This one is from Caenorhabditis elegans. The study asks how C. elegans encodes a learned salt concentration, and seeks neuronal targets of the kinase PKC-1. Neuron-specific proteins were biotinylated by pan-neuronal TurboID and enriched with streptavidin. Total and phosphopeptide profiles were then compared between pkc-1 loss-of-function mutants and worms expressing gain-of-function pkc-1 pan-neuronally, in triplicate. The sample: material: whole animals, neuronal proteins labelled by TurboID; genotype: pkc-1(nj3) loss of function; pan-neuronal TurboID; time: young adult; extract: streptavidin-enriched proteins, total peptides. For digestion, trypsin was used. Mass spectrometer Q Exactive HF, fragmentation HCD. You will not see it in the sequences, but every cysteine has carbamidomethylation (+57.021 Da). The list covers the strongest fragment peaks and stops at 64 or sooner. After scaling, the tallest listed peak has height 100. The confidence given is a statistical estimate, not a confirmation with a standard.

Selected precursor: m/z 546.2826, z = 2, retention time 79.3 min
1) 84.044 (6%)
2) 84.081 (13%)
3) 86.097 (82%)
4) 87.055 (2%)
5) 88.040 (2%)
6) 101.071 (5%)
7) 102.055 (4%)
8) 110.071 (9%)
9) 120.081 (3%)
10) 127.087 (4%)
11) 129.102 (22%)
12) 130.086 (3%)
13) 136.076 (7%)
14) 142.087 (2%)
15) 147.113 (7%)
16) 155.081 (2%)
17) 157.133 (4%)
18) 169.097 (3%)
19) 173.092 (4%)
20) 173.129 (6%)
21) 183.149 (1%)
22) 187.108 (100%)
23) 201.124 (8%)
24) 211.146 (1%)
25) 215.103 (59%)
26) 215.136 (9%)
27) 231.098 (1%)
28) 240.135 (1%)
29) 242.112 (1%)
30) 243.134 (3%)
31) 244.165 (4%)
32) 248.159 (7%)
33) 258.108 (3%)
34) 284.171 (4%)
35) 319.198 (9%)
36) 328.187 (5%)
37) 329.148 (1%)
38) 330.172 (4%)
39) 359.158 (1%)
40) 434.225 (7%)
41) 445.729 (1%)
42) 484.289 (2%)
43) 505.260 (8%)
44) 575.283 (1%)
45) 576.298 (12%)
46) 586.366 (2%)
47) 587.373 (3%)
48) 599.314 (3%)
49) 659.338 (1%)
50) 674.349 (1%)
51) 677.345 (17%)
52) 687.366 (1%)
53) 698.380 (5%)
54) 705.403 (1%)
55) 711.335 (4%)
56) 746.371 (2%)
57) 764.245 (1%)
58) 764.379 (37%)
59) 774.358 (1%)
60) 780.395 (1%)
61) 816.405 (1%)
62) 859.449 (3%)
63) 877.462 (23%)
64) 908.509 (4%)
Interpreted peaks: 147.113 is y1 +K, 248.159 is y2 +T, 319.198 is y3 +A, 434.225 is y4 +D, 505.260 is y5 +A, 576.298 is y6 +A, 677.345 is y7 +T, 764.379 is y8 +S, 877.462 is y9 +L, 215.103 is b2 +DV, 328.187 is b3 +L, 129.102 is y1-H2O, 130.086 is y1-NH3, 659.338 is y7-H2O, 330.172 is y7-H2O²⁺, 746.371 is y8-H2O, 859.449 is y9-H2O, 88.040 is a1, 187.108 is a2, 155.081 is int. TA-H2O, 173.092 is int. TA, 173.129 is int. LS-CO, 201.124 is int. LS, 258.108 is int. AAD, 329.148 is int. AADA, 359.158 is int. TAAD, 84.081 is imm K-NH3, 86.097 is imm L/I
Possible sequences:
  DVLSTAADATK [firm]
Molecular formula: C45H78N12O19
Explained intensity: 80%
Backbone bonds with an ion: 9 of 10
Protein match: Antitoxin (tpan-1, Q9XXE2)
Location: 18-28
Protein's organism: Caenorhabditis elegans
Measured neutral mass: 1090.551 Da
Stretches of unproven order: D1-V2